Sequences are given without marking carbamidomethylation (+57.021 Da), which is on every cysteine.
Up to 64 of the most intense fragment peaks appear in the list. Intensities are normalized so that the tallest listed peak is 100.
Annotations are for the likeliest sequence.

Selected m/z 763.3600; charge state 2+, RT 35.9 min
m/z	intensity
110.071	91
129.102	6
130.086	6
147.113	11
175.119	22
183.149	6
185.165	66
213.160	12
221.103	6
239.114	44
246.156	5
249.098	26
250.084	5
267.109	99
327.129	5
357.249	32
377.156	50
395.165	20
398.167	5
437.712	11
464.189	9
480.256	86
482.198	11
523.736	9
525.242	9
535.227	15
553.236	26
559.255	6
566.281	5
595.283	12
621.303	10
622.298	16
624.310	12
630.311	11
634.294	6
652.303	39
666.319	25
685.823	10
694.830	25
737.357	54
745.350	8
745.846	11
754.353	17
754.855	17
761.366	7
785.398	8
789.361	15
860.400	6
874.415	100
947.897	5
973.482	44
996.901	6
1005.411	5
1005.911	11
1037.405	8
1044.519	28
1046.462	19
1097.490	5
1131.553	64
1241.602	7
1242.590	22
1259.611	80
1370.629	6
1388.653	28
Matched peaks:
  175.119 y1 +R
  246.156 y2 +A
  480.256 y4 +AY
  595.283 y5 +D
  666.319 y6 +A
  737.357 y7 +A
  874.415 y8 +H
  437.712 y8++
  973.482 y9 +V
  1044.519 y10 +A
  1131.553 y11 +S
  566.281 y11++
  1259.611 y12 +Q
  630.311 y12++
  1388.653 y13 +E
  694.830 y13++
  267.109 b2 +HE
  395.165 b3 +Q
  482.198 b4 +S
  553.236 b5 +A
  652.303 b6 +V
  789.361 b7 +H
  860.400 b8 +A
  1046.462 b10 +AD
  523.736 b10++
  559.255 b11++ +A
  1241.602 y12-H2O
  1242.590 y12-NH3
  621.303 y12-H2O++
  685.823 y13-H2O++
  249.098 b2-H2O
  377.156 b3-H2O
  464.189 b4-H2O
  535.227 b5-H2O
  634.294 b6-H2O
  239.114 a2
  525.242 a5
  624.310 a6
  761.366 a7
  754.353 precursor-H2O++
  110.071 immonium H
  754.855 precursor-H2O++ isotope
Potential peptides:
* HEQSAVHAADAYAR (confidence 99%)
Theoretical neutral mass: 1524.7070 Da | Error: -1.0 ppm | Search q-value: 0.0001 | Source protein: Acetolactate synthase (ilvB, A0A857DJV9) | Position in protein: 74-87 | Neutral mass: 1524.705 Da | Order not fixed by the main ion series: none

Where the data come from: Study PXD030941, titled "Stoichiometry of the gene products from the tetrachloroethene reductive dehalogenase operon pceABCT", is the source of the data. The biological material was derived from Dehalobacter restrictus. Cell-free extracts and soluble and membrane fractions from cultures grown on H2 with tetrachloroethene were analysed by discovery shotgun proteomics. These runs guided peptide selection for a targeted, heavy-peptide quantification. The peptides result from digestion with trypsin. Mass spectrometer Orbitrap Exploris 480, fragmentation HCD.